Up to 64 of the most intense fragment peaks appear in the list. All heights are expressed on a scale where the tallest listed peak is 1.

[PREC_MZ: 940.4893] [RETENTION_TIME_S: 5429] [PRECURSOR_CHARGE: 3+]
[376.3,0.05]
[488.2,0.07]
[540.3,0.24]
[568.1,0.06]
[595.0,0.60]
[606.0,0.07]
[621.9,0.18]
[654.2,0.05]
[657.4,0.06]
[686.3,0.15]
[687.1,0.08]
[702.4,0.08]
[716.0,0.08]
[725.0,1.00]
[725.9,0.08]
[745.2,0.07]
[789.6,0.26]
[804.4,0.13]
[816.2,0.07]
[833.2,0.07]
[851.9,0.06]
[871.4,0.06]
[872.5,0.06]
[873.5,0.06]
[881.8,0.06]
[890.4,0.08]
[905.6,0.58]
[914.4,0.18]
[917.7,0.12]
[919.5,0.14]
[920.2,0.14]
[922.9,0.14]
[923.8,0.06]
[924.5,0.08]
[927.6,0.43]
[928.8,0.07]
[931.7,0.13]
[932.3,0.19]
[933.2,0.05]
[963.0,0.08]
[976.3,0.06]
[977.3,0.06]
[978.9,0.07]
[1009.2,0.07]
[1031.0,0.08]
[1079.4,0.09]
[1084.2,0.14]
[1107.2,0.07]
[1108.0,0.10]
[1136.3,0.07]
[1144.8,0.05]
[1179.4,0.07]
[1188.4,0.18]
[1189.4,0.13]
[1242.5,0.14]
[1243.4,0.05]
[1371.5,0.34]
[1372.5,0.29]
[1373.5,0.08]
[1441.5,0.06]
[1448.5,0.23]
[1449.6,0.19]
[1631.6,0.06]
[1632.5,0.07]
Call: [TMT6plex]-VYGAAIQFYEPYPEENLTEK[TMT6plex]
Probability correct: 0.99
PTMs: a TMT 6/10/11-plex tag on the N-terminus and a TMT 6/10/11-plex tag on K20
Elemental formula: C126[13C]8H197N25[15N]2O39
Calculated mass: 2818.4471 Da
Error: -0.4 ppm
Intensity explained: 54%
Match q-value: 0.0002
Precursor neutral mass: 2818.446 Da
Residues whose order the peaks leave open: V1-I6, P11-Y12, P13-E15, N16-K20
Assigned peaks:
- 488.2: y2-17
- 540.3: b8^2
- 595.0: y8^2
- 621.9: b9^2
- 686.3: b10^2
- 725.0: y10^2
- 789.6: y11^2
- 804.4: b6
- 833.2: y5
- 914.4: b7-18
- 932.3: b7
- 933.2: b7 M+1
- 1079.4: b8
- 1188.4: y8
- 1189.4: y8 M+1
- 1242.5: b9
- 1243.4: b9 M+1
- 1371.5: b10
- 1372.5: b10 M+1
- 1448.5: y10
- 1449.6: y10 M+1
- 1631.6: b12
- 1632.5: b12 M+1

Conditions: The specimen is from Mus musculus. The proteins were cleaved with trypsin. Spectra were acquired by CID fragmentation. Low-resolution MS/MS; allow 0.5 m/z on fragment masses.